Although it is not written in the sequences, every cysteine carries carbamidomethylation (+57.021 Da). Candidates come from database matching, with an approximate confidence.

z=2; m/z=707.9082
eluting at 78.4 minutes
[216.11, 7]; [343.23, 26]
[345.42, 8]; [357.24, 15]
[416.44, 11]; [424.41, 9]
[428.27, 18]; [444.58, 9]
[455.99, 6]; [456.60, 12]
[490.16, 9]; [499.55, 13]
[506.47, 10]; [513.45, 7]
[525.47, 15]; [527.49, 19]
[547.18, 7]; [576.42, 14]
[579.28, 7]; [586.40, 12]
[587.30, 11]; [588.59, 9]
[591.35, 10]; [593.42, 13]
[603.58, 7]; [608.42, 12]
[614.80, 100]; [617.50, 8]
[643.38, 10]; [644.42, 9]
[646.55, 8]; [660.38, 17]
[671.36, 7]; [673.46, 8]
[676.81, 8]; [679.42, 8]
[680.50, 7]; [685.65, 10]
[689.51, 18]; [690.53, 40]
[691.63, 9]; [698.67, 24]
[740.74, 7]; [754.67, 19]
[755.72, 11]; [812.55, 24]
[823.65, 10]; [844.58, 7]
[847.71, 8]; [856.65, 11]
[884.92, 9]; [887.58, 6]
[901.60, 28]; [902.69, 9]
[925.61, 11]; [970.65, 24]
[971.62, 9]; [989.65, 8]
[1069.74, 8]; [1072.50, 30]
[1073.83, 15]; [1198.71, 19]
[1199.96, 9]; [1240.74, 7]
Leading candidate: VLNYIGGELLPAR
Conf.: secure
Alternative assignments: n/a
Molecular formula: C65H107N17O18
Precursor mass error: +2.7 ppm
Explained intensity: 16%
Bonds covered: 5 of 12
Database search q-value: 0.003
Protein: 2-aminomuconic semialdehyde dehydrogenase (MXAN_0921, Q1DDU1)
Residues: 4-16
Neutral mass: 1413.802 Da
Residues whose order the peaks leave open: V1-Y4, G7-L10, P11-A12
Peak annotations: y3+ (343.23) | y8+ (812.55) | y9+ (925.61) | b5+ (603.58) | b6+ (660.38) | b10+ (1072.50) | b12+ (1240.74) | b5-NH3+ (586.40) | b6-NH3+ (643.38)

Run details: Source organism: Myxococcus xanthus DK 1622. The sample: strain: DK1622; material: colony cells from interaction zone; medium: CTT agar (1.5%); pairing: wild type with wild type (non-boundary); genotype: wild type. The digest was prepared with trypsin. Which instrument and fragmentation? LTQ Orbitrap Velos and CID. Fragment tolerance: 0.5 m/z.